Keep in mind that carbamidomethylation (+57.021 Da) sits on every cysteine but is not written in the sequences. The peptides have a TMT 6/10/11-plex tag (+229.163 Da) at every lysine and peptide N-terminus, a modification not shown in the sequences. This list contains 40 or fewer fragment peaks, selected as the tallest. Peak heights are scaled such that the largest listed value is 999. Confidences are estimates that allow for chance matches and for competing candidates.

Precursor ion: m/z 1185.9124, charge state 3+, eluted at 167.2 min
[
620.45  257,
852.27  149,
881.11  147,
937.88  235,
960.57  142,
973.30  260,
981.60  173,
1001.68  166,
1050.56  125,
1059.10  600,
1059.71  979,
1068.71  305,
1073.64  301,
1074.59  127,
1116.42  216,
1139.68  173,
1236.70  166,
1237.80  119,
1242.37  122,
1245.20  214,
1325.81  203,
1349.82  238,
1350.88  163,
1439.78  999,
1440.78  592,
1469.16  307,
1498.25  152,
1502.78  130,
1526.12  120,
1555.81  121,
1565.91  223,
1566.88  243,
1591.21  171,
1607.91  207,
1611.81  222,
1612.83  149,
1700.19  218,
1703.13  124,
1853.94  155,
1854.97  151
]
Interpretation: LYNPENIYLSEHGGGAGN(deam)NWASGFSQGEK
Chance of being right: 0.55
Lower-ranked matches: LYNPENIYLSEHGGGAGNN(deam)WASGFSQGEK, probability 0.20; LYNPEN(deam)IYLSEHGGGAGNNWASGFSQGEK, probability 0.10; anything else, probability 0.15
Measured neutral mass: 3554.715 Da
Peaks accounted for (first sequence):
1439.78 → y11
1059.10 → b18^2+
1440.78 → y11 M+1
1469.16 → y26^2+
1068.71 → y8
1073.64 → b7
973.30 → b16^2+
620.45 → b3
1566.88 → b11 M+1
1349.82 → b9
937.88 → b15^2+
1565.91 → b11
1611.81 → y13
1116.42 → b19^2+
1325.81 → y10
981.60 → y7
1139.68 → y9
1591.21 → b28^2+
1001.68 → b17^2+
1236.70 → b8
1350.88 → b9 M+1
1853.94 → y17
1854.97 → y17 M+1
852.27 → b12^2+
1612.83 → y13 M+1
960.57 → b6
1074.59 → b7 M+1
1242.37 → y22^2+
1526.12 → y27^2+ or b27^2+
1237.80 → b8 M+1

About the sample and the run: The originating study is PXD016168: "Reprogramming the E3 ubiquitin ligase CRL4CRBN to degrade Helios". Origin (species): Homo sapiens. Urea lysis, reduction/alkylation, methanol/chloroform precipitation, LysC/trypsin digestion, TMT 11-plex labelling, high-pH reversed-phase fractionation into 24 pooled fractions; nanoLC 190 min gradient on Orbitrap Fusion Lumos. The sample: run type: fraction series; strain: Jurkat; material: cells; health: T-cell acute lymphoblastic leukemia cell line; time: 4 hours; tmt channels: vehicle (DMSO) x3, ALV1 1 µM, ALV2 1 µM; fraction: 20. Digestion: trypsin. The spectra come from Orbitrap Fusion Lumos, and fragmentation was by CID. Fragment tolerance: 0.5 m/z.